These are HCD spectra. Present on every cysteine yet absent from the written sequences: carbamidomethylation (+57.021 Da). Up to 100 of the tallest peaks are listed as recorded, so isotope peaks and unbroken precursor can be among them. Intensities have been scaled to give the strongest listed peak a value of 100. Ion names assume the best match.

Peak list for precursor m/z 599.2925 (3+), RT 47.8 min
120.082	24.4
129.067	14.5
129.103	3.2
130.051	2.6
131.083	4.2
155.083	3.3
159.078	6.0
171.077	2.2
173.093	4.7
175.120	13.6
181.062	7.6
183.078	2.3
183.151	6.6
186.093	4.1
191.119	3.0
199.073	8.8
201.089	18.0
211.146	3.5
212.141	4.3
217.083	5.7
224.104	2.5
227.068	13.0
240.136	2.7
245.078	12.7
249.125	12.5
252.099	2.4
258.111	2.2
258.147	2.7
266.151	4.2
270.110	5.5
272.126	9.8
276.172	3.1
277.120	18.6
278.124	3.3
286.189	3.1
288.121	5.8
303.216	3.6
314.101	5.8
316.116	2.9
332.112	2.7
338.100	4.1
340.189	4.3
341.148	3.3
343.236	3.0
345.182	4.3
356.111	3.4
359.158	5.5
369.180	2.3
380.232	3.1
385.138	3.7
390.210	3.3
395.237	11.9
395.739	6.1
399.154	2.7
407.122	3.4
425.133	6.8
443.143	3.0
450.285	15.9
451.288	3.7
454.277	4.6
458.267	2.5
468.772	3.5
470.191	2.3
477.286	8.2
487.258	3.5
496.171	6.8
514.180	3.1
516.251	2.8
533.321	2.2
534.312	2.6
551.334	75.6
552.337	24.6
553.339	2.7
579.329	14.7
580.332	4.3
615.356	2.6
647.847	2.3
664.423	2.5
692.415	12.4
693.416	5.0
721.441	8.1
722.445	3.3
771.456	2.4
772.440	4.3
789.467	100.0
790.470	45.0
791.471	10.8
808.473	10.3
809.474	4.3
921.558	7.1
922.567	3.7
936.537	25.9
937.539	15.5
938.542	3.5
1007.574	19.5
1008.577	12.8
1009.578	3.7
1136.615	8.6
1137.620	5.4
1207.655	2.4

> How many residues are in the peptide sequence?
Residue count: 16.

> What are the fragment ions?
imm F = 120.082; b2 = 129.067; internal-SA-CO = 131.083; internal-SA = 159.078; internal-AE-CO = 173.093; y1 = 175.120; internal-AE-H2O = 183.078; internal-PL-CO = 183.151; internal-ES-H2O = 199.073; internal-AE = 201.089; internal-PL = 211.146; internal-ES = 217.083; internal-ED-H2O = 227.068; internal-ED = 245.078; internal-EF-CO = 249.125; b3 = 258.111; internal-ESA-H2O = 270.110; internal-AEA = 272.126; internal-FK = 276.172; internal-EF = 277.120; internal-EF M+1 = 278.124; y2-NH3 = 286.189; internal-ESA = 288.121; y2 = 303.216; internal-DES-H2O = 314.101; internal-AED = 316.116; internal-DES = 332.112; internal-PLE = 340.189; internal-SAEA = 359.158; y6²⁺ = 395.237; y6²⁺ M+1 = 395.739; y3 = 450.285; y3 M+1 = 451.288; y7²⁺ = 468.772; internal-FPLE = 487.258; y4 = 579.329; y4 M+1 = 580.332; internal-PLEFK = 615.356; y11²⁺ = 647.847; y5 = 692.415; y5 M+1 = 693.416; y6-H2O = 771.456; y6-NH3 = 772.440; y6 = 789.467; y6 M+1 = 790.470; y6 M+2 = 791.471; y7 = 936.537; y7 M+1 = 937.539; y7 M+2 = 938.542; y8 = 1007.574; y8 M+1 = 1008.577; y8 M+2 = 1009.578; y9 = 1136.615; y9 M+1 = 1137.620; y10 = 1207.655

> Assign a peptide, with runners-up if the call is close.
GAEDESAEAFPLEFKR
Certainty: secure

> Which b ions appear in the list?
b2 and b3.

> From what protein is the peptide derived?
Pro-opiomelanocortin (POMC, P01189), residues 163 to 178.